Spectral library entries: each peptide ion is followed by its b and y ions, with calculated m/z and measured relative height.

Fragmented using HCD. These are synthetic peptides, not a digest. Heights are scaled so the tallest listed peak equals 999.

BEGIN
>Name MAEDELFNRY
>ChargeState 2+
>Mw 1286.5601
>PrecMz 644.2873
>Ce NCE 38
#mass | RA | annotation
182.081 | 150 | y1
203.085 | 709 | b2
332.127 | 150 | b3
338.182 | 80 | y2
447.154 | 90 | b4
452.225 | 380 | y3
599.294 | 999 | y4
712.378 | 759 | y5
841.420 | 919 | y6
956.447 | 949 | y7
1085.490 | 859 | y8
1156.527 | 649 | y9
END

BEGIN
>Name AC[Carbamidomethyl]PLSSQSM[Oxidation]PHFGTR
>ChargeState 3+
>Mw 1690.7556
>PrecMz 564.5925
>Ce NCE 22
#mass | RA | annotation
232.075 | 190 | b2
582.267 | 30 | y10²⁺
625.783 | 100 | y11²⁺
682.325 | 30 | y12²⁺
714.368 | 20 | y6
730.851 | 999 | y13²⁺
END

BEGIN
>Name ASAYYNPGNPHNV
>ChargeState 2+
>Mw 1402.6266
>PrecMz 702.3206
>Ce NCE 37
#mass | RA | annotation
159.076 | 150 | b2
230.114 | 215 | b3
232.129 | 54 | y2
367.683 | 97 | y7²⁺
369.188 | 430 | y3
393.177 | 97 | b4
466.241 | 999 | y4
556.240 | 21 | b5
580.284 | 54 | y5
637.305 | 140 | y6
670.283 | 21 | b6
734.358 | 988 | y7
848.401 | 140 | y8
1011.464 | 86 | y9
END

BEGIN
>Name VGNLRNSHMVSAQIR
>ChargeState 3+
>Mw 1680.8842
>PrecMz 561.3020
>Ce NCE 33
#mass | RA | annotation
157.097 | 57 | b2
175.119 | 151 | y1
271.140 | 19 | b3
288.203 | 19 | y2
416.262 | 57 | y3
439.733 | 980 | b8²⁺
471.253 | 75 | y8²⁺
487.299 | 132 | y4
505.253 | 490 | b9²⁺
554.788 | 189 | b10²⁺
574.331 | 980 | y5
598.304 | 38 | b11²⁺
633.822 | 19 | b12²⁺
649.841 | 57 | y11²⁺
654.368 | 38 | b6
673.399 | 999 | y6
697.852 | 57 | b13²⁺
706.383 | 57 | y12²⁺
741.400 | 207 | b7
763.404 | 113 | y13²⁺
791.915 | 490 | y14²⁺
804.440 | 622 | y7
878.459 | 264 | b8
941.499 | 19 | y8
1009.500 | 19 | b9
END

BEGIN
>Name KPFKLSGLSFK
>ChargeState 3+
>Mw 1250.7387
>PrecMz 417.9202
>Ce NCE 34
#mass | RA | annotation
147.113 | 568 | y1
226.155 | 98 | b2
294.181 | 411 | y2
373.223 | 372 | b3
376.221 | 20 | y7²⁺
381.213 | 549 | y3
440.269 | 216 | y8²⁺
494.297 | 157 | y4
501.318 | 137 | b4
513.803 | 176 | y9²⁺
551.319 | 411 | y5
553.324 | 98 | b10²⁺
562.329 | 490 | y10²⁺
638.351 | 999 | y6
751.435 | 999 | y7
879.530 | 901 | y8
958.572 | 39 | b9
1026.598 | 411 | y9
END

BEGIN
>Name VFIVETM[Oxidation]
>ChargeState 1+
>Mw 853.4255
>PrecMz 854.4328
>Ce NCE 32
#mass | RA | annotation
166.053 | 569 | y1
247.144 | 999 | b2
267.101 | 509 | y2
360.228 | 709 | b3
396.144 | 60 | y3
459.297 | 90 | b4
495.212 | 80 | y4
END

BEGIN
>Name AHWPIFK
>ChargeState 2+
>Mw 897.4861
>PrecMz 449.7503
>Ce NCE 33
#mass | RA | annotation
147.113 | 360 | y1
209.103 | 999 | b2
294.181 | 450 | y2
395.183 | 509 | b3
407.265 | 60 | y3
414.232 | 250 | y6²⁺
492.235 | 50 | b4
504.318 | 410 | y4
605.319 | 80 | b5
690.397 | 380 | y5
752.388 | 20 | b6
END

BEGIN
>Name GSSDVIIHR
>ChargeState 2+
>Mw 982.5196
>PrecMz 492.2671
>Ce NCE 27
#mass | RA | annotation
145.061 | 170 | b2
175.119 | 370 | y1
269.677 | 30 | y4²⁺
312.178 | 350 | y2
319.211 | 100 | y5²⁺
347.120 | 250 | b4
376.724 | 100 | y6²⁺
420.240 | 440 | y7²⁺
425.262 | 619 | y3
446.188 | 260 | b5
463.756 | 180 | y8²⁺
538.346 | 999 | y4
559.272 | 110 | b6
637.414 | 350 | y5
672.356 | 60 | b7
752.441 | 380 | y6
809.415 | 70 | b8
839.473 | 320 | y7
END

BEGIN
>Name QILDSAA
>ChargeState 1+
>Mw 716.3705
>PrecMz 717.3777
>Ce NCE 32
#mass | RA | annotation
242.150 | 999 | b2
248.124 | 390 | y3
355.234 | 330 | b3
470.261 | 240 | b4
476.235 | 190 | y5
557.293 | 140 | b5
628.330 | 90 | b6
END

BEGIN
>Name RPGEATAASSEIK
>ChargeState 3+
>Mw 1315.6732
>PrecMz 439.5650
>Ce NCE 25
#mass | RA | annotation
147.113 | 70 | y1
220.616 | 20 | b4²⁺
254.161 | 70 | b2
256.135 | 50 | b5²⁺
260.197 | 190 | y2
282.155 | 60 | y5²⁺
306.659 | 200 | b6²⁺
311.183 | 30 | b3
317.674 | 90 | y6²⁺
342.177 | 150 | b7²⁺
353.193 | 40 | y7²⁺
377.696 | 140 | b8²⁺
389.239 | 40 | y3
403.716 | 40 | y8²⁺
421.212 | 30 | b9²⁺
439.235 | 10 | y9²⁺
440.225 | 430 | b4
476.271 | 260 | y4
511.262 | 569 | b5
563.304 | 999 | y5
612.310 | 490 | b6
634.341 | 989 | y6
683.347 | 470 | b7
705.378 | 529 | y7
754.384 | 70 | b8
806.425 | 60 | y8
END

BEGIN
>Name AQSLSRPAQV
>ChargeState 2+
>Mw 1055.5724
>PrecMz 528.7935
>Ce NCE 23
#mass | RA | annotation
118.086 | 20 | y1
200.103 | 619 | b2
246.145 | 40 | y2
287.135 | 130 | b3
400.219 | 30 | b4
414.235 | 140 | y4
429.246 | 20 | y8²⁺
470.254 | 250 | b9²⁺
487.251 | 20 | b5
493.275 | 50 | y9²⁺
570.336 | 70 | y5
643.352 | 150 | b6
657.368 | 280 | y6
740.405 | 50 | b7
770.452 | 170 | y7
811.442 | 50 | b8
857.484 | 999 | y8
939.501 | 20 | b9
END